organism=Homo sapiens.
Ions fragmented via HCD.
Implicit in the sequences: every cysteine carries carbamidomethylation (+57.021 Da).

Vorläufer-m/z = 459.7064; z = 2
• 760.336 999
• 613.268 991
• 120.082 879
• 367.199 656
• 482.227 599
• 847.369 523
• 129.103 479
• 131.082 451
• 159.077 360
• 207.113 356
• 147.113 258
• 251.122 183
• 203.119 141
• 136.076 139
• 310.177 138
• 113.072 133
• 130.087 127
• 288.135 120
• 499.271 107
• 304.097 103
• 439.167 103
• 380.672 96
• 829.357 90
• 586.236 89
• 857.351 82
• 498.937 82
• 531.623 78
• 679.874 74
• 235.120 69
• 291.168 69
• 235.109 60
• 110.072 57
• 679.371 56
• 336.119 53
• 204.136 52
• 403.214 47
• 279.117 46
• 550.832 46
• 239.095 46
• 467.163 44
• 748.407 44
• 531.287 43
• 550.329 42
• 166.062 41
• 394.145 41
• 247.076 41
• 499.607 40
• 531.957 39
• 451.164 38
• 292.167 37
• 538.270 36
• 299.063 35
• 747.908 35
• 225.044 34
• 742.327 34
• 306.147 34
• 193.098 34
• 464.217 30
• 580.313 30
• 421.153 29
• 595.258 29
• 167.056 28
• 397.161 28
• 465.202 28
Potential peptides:
1. ASFMDGYK: high
Modified residues: none
Elemental formula: C41H59N9O13S
Error: +3.2 ppm
Intensity explained: 81%
Bonds covered: 7 of 7
Protein's organism: Homo sapiens
Residues whose order the peaks leave open: none
Annotated peaks: imm F 120.082 | y1-H2O 129.103 | y1-NH3 130.087 | a2 131.082 | imm Y 136.076 | y1 147.113 | b2 159.077 | SF-CO internal 207.113 | SF internal 235.109 | MD internal 247.076 | FM-CO internal 251.122 | FM internal 279.117 | b3-H2O 288.135 | y2-H2O 292.167 | MDG internal 304.097 | b3 306.147 | y2 310.177 | DGY internal 336.119 | y3 367.199 | y6²⁺ 380.672 | FMD internal 394.145 | FMDG internal 451.164 | y4-H2O 464.217 | y4-NH3 465.202 | MDGY internal 467.163 | y4 482.227 | y5-H2O 595.258 | y5 613.268 | y6-H2O 742.327 | y6 760.336 | y7-H2O 829.357 | y7 847.369